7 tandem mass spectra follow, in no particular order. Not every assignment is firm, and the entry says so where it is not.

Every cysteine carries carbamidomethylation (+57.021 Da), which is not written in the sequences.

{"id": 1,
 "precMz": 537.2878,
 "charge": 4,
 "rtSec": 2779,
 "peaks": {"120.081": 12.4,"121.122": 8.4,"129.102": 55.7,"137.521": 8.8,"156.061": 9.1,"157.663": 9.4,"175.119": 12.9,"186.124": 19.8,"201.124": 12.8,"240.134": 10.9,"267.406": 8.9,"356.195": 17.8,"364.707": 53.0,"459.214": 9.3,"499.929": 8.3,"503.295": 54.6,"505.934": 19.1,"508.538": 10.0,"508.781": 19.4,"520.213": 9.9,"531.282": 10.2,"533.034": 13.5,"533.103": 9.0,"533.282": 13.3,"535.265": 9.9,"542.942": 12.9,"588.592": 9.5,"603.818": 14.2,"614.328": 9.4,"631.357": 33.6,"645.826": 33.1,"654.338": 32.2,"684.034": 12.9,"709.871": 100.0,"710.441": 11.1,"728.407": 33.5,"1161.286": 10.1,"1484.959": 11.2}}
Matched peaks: 175.12 -> y1 | 503.30 -> y5 | 631.36 -> y6 | 728.41 -> y7 | 364.71 -> y7(2+) | 614.33 -> b5 | 645.83 -> b12(2+) | 709.87 -> b13(2+) | 505.93 -> b14(3+) | 356.20 -> y7-17(2+) | 535.27 -> b10-17(2+) | 533.03 -> parent-17(4+) | 186.12 -> int(GK) | 201.12 -> int(TV) | 120.08 -> imm F | 533.28 -> parent-17(4+) 13C
Candidates, best first:
- DRLQTGMRGAFGKPQGTVAR (highly likely)
Monoisotopic mass: 2145.1225 Da
Mass error: -0.2 ppm
Protein's organism: Trichoplusia ni
Order taken from the database: D1-T5, G6-G12, G16-A19

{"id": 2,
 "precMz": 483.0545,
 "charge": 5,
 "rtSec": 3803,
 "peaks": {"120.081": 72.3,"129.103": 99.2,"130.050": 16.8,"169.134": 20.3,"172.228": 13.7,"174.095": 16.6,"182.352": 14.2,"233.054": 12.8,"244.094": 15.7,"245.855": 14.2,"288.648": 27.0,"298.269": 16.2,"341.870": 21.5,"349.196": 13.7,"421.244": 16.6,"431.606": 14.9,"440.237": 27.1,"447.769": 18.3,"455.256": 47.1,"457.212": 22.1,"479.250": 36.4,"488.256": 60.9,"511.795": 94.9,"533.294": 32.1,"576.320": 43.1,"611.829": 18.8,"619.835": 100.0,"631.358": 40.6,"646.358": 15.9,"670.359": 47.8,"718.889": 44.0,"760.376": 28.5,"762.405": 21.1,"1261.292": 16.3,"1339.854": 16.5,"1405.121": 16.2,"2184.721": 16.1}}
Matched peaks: 440.24 -> y3 | 455.26 -> y7(2+) | 511.80 -> y8(2+) | 576.32 -> y9(2+) | 619.84 -> y10(2+) | 670.36 -> y11(2+) | 718.89 -> y12(2+) | 762.41 -> y13(2+) | 457.21 -> b4 | 760.38 -> b7 | 488.26 -> b9(2+) | 130.05 -> y1-17 | 479.25 -> b9-18(2+) | 120.08 -> imm F
Candidates, best first:
- DNRAFGVKSPTSELARLEHRQ (almost certain)
Monoisotopic mass: 2410.2466 Da
Mass error: -4.3 ppm
Protein's organism: Trichoplusia ni
Order taken from the database: D1-A4, F5-V7, A15-E18, H19-Q21

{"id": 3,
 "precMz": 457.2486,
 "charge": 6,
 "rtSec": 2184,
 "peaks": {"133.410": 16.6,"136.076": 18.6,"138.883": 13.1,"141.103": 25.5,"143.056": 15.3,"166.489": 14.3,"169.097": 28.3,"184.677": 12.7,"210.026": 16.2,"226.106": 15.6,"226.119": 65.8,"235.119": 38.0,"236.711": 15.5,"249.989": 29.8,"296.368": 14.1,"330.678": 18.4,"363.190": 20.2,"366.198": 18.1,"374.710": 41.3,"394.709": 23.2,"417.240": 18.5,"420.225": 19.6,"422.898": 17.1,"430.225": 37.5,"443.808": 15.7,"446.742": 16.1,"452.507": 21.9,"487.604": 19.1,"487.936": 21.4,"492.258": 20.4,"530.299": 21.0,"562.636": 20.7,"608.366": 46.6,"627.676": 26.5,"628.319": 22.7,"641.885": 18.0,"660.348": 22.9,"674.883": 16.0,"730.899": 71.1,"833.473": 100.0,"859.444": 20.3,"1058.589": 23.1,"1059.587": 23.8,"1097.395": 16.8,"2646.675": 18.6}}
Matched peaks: 608.37 -> y5 | 833.47 -> y7 | 417.24 -> y7(2+) | 1058.59 -> y9 | 422.90 -> y11(3+) | 730.90 -> y13(2+) | 487.60 -> y13(3+) | 562.64 -> y15(3+) | 169.10 -> b2 | 660.35 -> b7 | 330.68 -> b7(2+) | 366.20 -> b8(2+) | 859.44 -> b9 | 430.23 -> b9(2+) | 141.10 -> a2 | 226.12 -> int(QP) | 235.12 -> int(PH) | 420.23 -> int(QPPP) | 492.26 -> int(PHTGV) | 628.32 -> int(PQPPHA) | 487.94 -> y13(3+) 13C | 1059.59 -> y9 13C
Candidates, best first:
- APPHTGVAQPPPQPPHAPQPQPHAKR (highly likely)
Monoisotopic mass: 2737.4313 Da
Mass error: +6.1 ppm
Protein's organism: Trichoplusia ni
Order taken from the database: A1-P2, P3-V7, P12-Q13, H16-A17, P18-Q19, P20-Q21, P22-R26

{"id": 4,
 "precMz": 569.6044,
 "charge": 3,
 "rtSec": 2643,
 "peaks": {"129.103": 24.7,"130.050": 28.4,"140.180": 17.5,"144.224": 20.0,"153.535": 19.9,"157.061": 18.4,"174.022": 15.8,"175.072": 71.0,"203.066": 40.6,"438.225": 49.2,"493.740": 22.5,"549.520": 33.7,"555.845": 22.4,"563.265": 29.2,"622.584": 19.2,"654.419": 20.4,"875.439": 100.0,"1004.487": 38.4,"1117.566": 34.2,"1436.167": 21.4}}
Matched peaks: 563.27 -> y4 | 875.44 -> y7 | 438.23 -> y7(2+) | 1004.49 -> y8 | 1117.57 -> y9 | 203.07 -> b2 | 493.74 -> y8-18(2+) | 175.07 -> a2
Candidates, best first:
- DSSSNVLEPSKMQER (highly likely)
Monoisotopic mass: 1705.7941 Da
Mass error: -1.6 ppm
Protein's organism: Trichoplusia ni
Order taken from the database: D1-S2, S3-V6, P9-K11, M12-R15

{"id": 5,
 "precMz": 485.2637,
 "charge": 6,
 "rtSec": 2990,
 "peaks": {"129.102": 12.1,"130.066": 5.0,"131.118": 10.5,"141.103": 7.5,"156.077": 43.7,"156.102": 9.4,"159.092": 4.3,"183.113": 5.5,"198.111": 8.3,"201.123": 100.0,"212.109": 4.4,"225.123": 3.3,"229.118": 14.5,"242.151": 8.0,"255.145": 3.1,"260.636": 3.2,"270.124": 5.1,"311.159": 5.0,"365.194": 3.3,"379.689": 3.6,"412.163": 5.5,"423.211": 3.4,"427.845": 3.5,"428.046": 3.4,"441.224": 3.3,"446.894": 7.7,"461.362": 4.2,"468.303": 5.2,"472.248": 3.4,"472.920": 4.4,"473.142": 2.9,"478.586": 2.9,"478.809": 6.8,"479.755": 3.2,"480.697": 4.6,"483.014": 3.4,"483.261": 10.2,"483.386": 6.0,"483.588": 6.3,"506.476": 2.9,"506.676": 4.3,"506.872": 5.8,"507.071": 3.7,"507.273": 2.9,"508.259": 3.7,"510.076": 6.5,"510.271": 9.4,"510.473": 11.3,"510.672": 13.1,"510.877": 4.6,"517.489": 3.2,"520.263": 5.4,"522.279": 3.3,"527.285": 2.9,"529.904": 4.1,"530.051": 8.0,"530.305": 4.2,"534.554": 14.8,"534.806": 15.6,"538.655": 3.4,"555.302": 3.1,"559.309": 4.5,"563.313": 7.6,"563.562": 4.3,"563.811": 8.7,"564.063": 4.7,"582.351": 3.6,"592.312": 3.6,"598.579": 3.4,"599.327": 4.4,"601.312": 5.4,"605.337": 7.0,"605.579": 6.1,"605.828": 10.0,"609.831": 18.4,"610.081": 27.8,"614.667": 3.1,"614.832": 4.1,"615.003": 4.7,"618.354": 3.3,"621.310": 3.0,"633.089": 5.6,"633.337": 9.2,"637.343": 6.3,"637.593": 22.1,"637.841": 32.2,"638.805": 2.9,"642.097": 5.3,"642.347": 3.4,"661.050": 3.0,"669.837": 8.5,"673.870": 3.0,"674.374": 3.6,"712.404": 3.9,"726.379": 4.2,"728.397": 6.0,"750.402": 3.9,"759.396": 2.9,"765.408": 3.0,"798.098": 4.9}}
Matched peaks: 156.08 -> y1 | 255.15 -> y2 | 520.26 -> y4 | 260.64 -> y4(2+) | 621.31 -> y5 | 311.16 -> y5(2+) | 379.69 -> y6(2+) | 508.26 -> y8(2+) | 601.31 -> y10(2+) | 669.84 -> y11(2+) | 446.89 -> y11(3+) | 726.38 -> y12(2+) | 527.29 -> y13(3+) | 712.40 -> y18(3+) | 229.12 -> b2 | 365.19 -> y3-18 | 201.12 -> a2 | 159.09 -> imm W
Candidates, best first:
- DIIQWDLRTGKKIHSVKEHTHQVH at M+1 (more likely than not)
- DIIQ(deam)WDLRTGKKIHSVKEHTHQVH (less likely)
Protein's organism: Trichoplusia ni

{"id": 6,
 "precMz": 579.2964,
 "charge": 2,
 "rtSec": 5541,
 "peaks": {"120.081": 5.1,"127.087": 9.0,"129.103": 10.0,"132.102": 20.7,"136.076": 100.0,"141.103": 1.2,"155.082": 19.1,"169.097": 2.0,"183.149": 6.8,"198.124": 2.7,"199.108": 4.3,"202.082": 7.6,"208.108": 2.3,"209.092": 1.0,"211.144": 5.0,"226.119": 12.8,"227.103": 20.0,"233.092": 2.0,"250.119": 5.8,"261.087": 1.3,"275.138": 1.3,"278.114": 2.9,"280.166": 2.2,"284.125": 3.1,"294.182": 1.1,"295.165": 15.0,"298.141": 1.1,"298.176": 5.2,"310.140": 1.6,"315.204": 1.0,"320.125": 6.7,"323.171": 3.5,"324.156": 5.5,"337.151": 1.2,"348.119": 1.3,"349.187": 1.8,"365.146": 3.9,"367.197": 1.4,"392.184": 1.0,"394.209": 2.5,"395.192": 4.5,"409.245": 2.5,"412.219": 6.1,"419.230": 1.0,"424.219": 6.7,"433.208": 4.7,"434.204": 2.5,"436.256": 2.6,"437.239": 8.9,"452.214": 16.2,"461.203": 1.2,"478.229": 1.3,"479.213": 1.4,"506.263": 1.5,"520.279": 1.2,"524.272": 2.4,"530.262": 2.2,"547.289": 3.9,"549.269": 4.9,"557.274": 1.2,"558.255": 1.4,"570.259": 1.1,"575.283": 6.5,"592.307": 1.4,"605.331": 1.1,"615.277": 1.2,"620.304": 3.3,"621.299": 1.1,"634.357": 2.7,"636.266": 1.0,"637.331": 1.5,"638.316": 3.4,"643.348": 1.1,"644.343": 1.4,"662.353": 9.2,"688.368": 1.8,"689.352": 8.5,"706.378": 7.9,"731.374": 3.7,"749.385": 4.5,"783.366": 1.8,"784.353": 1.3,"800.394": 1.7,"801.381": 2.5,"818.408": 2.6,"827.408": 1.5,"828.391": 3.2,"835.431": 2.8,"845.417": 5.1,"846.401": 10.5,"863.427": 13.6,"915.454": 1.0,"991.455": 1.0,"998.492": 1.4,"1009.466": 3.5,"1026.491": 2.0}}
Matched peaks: 132.10 -> y1 | 295.17 -> y2 | 706.38 -> y6 | 155.08 -> b2 | 226.12 -> b3 | 323.17 -> b4 | 452.21 -> b5 | 549.27 -> b6 | 662.35 -> b7 | 749.39 -> b8 | 863.43 -> b9 | 1026.49 -> b10 | 392.18 -> y3-17 | 478.23 -> y4-18 | 479.21 -> y4-17 | 688.37 -> y6-18 | 689.35 -> y6-17 | 915.45 -> y8-17 | 208.11 -> b3-18 | 434.20 -> b5-18 | 644.34 -> b7-18 | 731.37 -> b8-18 | 845.42 -> b9-18 | 846.40 -> b9-17 | 1009.47 -> b10-17 | 127.09 -> a2 | 198.12 -> a3 | 424.22 -> a5 | 634.36 -> a7 | 835.43 -> a9 | 998.49 -> a10 | 141.10 -> int(PA-28) | 169.10 -> int(PA) | 183.15 -> int(PL-28) | 199.11 -> int(PE-28) | 202.08 -> int(SN) | 209.09 -> int(PE-18) | 211.14 -> int(PL) | 227.10 -> int(PE) | 250.12 -> int(NY-28) | 278.11 -> int(NY) | 280.17 -> int(PLS-18) | 298.14 -> int(APE) | 298.18 -> int(PLS) | 324.16 -> int(PEP) | 365.15 -> int(SNY) | 395.19 -> int(PAPE) | 412.22 -> int(PLSN) | 437.24 -> int(PEPL) | 524.27 -> int(PEPLS) | 575.28 -> int(PLSNY) | 605.33 -> int(PAPEPL) | 638.32 -> int(PEPLSN) | 136.08 -> imm Y
Candidates, best first:
- GPAPEPLSNYL (almost certain)
Monoisotopic mass: 1156.5764 Da
Mass error: +1.6 ppm
Protein's organism: Trichoplusia ni
Order taken from the database: G1-P2

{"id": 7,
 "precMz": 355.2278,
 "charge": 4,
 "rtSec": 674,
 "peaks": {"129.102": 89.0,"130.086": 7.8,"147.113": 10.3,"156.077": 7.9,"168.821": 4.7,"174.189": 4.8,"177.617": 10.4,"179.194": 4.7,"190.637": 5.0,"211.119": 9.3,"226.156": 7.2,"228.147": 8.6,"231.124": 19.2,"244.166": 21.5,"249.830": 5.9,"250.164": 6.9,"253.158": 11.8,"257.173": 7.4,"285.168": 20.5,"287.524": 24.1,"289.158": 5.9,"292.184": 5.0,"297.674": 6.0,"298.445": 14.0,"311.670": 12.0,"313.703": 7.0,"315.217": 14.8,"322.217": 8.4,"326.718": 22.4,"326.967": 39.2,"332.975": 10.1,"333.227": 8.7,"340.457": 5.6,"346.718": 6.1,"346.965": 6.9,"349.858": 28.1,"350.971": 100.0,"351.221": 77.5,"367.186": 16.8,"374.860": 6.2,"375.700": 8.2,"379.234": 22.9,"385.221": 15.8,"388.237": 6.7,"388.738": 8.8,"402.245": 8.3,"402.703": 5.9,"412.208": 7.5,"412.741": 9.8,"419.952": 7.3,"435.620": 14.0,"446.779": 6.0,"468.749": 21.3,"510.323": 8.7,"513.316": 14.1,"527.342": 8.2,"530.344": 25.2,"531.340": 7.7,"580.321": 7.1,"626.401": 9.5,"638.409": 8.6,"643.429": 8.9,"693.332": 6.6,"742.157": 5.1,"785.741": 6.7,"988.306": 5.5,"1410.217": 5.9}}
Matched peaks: 402.25 -> y3 | 530.34 -> y4 | 643.43 -> y5 | 322.22 -> y5(2+) | 298.45 -> y10(4+) | 228.15 -> b2 | 285.17 -> b3 | 510.32 -> b5 | 638.41 -> b6 | 388.24 -> b7(2+) | 385.22 -> y3-17 | 513.32 -> y4-17 | 626.40 -> y5-17 | 313.70 -> y5-17(2+) | 211.12 -> b2-17 | 379.23 -> b7-18(2+) | 257.17 -> a3 | 350.97 -> parent-17(4+) | 351.22 -> parent-17(4+) 13C
Candidates, best first:
- ARGPKKHLKRLN (almost certain)
Monoisotopic mass: 1416.8790 Da
Mass error: +2.2 ppm
Protein's organism: Trichoplusia ni
Order taken from the database: A1-R2, P4-K5, R10-N12

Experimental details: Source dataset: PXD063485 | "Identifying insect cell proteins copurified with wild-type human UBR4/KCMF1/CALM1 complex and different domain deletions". Source organism: Trichoplusia ni. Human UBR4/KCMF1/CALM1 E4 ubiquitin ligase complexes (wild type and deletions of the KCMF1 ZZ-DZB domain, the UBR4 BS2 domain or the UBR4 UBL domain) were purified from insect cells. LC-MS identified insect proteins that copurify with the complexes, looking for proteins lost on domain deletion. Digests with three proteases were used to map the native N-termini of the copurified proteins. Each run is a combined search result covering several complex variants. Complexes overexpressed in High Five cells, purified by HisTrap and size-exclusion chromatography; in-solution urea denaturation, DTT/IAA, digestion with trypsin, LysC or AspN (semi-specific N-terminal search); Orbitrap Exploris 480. enzyme=Asp-N. Acquisition: HCD on Orbitrap Exploris 480.